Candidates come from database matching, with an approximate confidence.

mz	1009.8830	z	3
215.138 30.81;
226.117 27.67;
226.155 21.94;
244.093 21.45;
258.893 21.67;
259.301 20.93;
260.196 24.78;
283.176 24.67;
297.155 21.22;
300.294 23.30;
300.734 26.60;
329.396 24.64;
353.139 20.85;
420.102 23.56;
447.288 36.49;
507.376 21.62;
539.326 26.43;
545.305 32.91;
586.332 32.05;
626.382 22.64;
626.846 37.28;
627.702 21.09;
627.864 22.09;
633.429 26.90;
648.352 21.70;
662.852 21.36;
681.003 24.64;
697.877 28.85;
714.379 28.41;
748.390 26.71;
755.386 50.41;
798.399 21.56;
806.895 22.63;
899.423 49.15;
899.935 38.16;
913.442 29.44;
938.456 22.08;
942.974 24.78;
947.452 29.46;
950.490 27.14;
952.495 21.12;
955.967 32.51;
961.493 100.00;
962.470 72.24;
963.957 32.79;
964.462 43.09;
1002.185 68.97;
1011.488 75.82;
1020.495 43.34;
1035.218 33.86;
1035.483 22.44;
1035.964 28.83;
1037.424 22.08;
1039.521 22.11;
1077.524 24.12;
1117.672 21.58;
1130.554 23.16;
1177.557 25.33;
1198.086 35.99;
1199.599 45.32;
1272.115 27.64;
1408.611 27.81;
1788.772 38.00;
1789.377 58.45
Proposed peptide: TLEGGRKPLHYAADCGQLEILEFLLLK 0.90
Elemental formula: C138H223N35O39S | Calculated mass: 3026.6263 Da | Bond coverage: 11 of 26 | Stretches of unproven order: T1-L2, E3-H10, G16-Q17, I20-E22, F23-L25, L26-K27
Peaks accounted for:
m/z 260.196: y_2+
m/z 633.429: y_5+
m/z 1117.672: y_9+
m/z 215.138: b_2+
m/z 545.305: b_10++
m/z 626.846: b_11++
m/z 697.877: b_13++
m/z 755.386: b_14++
m/z 806.895: b_15++
m/z 899.423: b_17++
m/z 955.967: b_18++
m/z 1020.495: b_19++
m/z 1198.086: b_22++
m/z 961.493: y_17-NH3++
m/z 798.399: b_15-NH3++
m/z 947.452: b_18-NH3++
m/z 1011.488: b_19-H2O++

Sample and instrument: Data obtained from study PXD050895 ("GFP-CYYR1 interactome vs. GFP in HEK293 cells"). Sample from Homo sapiens. Recorded for this sample: strain: HEK293; material: cell lysate; extract: GFP-Trap affinity pull-down. Proteolysis was carried out with trypsin. Peptides were fragmented with HCD and the spectra were recorded on Q Exactive HF-X.